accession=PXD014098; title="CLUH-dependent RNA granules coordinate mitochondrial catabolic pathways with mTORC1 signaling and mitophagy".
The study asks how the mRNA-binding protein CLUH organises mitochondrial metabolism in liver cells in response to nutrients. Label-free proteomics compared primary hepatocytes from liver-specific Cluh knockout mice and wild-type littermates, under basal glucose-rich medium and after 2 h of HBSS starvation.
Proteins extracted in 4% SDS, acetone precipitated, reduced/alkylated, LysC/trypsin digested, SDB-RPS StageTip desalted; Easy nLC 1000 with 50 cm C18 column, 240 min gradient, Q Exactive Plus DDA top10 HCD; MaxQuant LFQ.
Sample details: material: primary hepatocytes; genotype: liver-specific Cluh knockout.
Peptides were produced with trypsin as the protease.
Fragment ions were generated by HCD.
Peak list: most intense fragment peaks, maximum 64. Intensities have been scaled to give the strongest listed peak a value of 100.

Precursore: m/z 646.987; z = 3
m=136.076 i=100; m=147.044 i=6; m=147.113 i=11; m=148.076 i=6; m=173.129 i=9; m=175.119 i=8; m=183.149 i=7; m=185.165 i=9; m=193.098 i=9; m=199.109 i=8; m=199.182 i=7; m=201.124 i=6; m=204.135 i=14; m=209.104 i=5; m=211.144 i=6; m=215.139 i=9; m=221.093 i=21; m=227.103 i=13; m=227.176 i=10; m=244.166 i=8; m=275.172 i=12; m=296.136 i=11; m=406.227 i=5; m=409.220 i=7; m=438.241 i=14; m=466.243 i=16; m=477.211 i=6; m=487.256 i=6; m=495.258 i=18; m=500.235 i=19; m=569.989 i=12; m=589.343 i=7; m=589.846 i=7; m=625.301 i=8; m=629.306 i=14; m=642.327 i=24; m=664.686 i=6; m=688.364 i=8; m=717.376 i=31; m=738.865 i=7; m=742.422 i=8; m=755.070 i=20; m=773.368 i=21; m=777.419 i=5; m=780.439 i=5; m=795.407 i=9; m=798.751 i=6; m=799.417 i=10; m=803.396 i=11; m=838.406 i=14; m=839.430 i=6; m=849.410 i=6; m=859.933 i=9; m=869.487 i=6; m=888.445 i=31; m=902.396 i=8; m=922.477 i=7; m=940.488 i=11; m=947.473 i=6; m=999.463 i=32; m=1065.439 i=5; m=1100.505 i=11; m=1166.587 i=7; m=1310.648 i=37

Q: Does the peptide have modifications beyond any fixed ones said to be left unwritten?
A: Yes. Reportable: deamidation on Q11.

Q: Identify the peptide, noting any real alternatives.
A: YGLSAHPITPQ(+0.98)MFGYAGK
Match confidence: 98%

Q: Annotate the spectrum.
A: 147.11 = y1 +K | 204.14 = y2 +G | 275.17 = y3 +A | 495.26 = y5 +GY | 642.33 = y6 +F | 773.37 = y7 +M | 999.46 = y9 +PQ(+0.98) | 500.24 = y9^2+ | 1100.51 = y10 +T | 1310.65 = y12 +PI | 803.40 = y15^2+ +SAH | 859.93 = y16^2+ +L | 888.45 = y17^2+ +G | 221.09 = b2 +YG | 629.31 = b6 | 940.49 = b9 +PIT | 1166.59 = b11 +PQ(+0.98) | 625.30 = y6-NH3 | 922.48 = b9-H2O | 193.10 = a2 | 173.13 = internal LS-CO | 183.15 = internal PI-CO | 199.11 = internal TP | 201.12 = internal LS | 209.10 = internal AH | 211.14 = internal PI | 215.14 = internal IT | 227.10 = internal PQ(+0.98) | 296.14 = internal SAH | 409.22 = internal LSAH | 136.08 = imm(Y)

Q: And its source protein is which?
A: Sterol carrier protein 2 (Scp2, P32020), residues 151 to 168.